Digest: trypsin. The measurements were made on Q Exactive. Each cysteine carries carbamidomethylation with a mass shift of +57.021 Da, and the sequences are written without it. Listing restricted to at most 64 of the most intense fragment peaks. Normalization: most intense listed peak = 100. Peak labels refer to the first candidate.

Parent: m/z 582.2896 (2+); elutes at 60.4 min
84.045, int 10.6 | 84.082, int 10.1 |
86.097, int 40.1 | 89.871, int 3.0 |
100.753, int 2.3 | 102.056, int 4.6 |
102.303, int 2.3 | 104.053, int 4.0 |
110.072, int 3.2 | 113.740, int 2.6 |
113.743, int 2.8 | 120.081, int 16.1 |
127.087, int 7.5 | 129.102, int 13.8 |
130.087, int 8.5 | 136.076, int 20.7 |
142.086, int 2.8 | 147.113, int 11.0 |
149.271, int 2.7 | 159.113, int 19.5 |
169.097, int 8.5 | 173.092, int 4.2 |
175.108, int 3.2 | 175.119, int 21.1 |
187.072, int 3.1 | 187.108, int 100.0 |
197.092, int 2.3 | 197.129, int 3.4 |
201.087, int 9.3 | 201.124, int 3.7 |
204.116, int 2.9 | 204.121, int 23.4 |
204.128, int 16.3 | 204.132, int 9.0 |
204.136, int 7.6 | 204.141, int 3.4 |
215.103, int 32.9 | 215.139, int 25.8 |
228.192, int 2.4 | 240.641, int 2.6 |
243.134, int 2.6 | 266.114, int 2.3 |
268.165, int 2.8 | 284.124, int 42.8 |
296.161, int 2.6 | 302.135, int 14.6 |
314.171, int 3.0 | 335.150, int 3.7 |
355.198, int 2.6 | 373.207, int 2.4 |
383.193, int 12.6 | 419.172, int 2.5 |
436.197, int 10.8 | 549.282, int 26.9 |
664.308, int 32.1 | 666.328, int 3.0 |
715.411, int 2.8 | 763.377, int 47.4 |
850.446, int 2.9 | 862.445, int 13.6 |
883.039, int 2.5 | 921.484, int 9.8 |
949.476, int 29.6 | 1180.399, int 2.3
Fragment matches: immonium L/I at 86.10, y1 at 175.12, a2 at 187.11, b2-H2O at 197.09, internal-LT-H2O at 197.13, b2 at 215.10, internal-LT at 215.14, b3-H2O at 284.12, b3 at 302.14, internal-VVD at 314.17, y2 at 335.15, b4-H2O at 383.19, y3-NH3 at 419.17, y3 at 436.20, y4 at 549.28, y5 at 664.31, y6 at 763.38, y7 at 862.45, y8 at 949.48
Matches:
#1 DVSVVDLTCR (99%)
Calculated mass: 1162.5652 Da
Explained intensity: 62%
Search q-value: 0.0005
Order not shown by the fragments: D1-V2